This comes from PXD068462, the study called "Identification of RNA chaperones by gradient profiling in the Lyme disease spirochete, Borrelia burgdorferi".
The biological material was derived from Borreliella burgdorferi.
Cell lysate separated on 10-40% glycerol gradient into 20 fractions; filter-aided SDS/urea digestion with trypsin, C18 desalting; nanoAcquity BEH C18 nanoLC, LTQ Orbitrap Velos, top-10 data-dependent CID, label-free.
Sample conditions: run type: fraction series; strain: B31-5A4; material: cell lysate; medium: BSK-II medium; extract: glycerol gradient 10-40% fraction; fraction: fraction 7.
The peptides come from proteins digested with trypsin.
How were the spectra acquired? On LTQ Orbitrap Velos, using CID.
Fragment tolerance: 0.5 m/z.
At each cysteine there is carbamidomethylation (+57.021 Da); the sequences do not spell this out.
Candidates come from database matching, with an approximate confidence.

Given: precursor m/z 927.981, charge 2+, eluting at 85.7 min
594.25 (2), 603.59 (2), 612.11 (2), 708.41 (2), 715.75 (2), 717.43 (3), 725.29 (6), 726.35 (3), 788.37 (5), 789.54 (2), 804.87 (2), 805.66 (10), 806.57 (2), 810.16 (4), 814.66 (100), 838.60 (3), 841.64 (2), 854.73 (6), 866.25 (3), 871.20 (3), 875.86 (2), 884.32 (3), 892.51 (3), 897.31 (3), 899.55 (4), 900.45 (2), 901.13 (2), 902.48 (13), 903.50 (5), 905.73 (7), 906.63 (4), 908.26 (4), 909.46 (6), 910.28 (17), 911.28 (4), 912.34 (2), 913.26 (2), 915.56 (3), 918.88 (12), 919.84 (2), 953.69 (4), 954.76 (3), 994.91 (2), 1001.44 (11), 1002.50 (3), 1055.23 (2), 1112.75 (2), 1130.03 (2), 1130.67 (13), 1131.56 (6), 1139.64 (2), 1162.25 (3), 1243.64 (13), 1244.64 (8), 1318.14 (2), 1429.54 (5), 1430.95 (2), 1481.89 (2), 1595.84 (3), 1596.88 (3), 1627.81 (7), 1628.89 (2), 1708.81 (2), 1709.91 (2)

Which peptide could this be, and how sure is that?
NLPTWIEVNADDLNIK
Reliability: confident, 99%

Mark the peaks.
y(14)++ at 814.66, y(10) at 1130.67, y(8) at 902.48, y(11) at 1243.64, prec-H2O++ at 918.88, y(9) at 1001.44, y(14)-H2O++ at 805.66, y(11) iso1 at 1244.64, y(14) at 1627.81, b(6) at 725.29, y(10) iso1 at 1131.56, y(8) iso1 at 903.50, y(7) at 788.37, b(8) at 953.69, b(14) at 1595.84, y(9) iso1 at 1002.50, y(8)-H2O at 884.32, y(6) at 717.43, b(8) iso1 at 954.76, b(6) iso1 at 726.35, b(14) iso1 at 1596.88, y(14) iso1 at 1628.89, b(13) at 1481.89, b(5)-H2O at 594.25, b(15) iso1 at 1709.91, y(7) iso1 at 789.54, b(6)-NH3 at 708.41, b(15) at 1708.81

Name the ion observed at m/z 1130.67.
The identity of the m/z 1130.67 peak is y(10): the last 10 residues (EVNADDLNIK), charge 1+.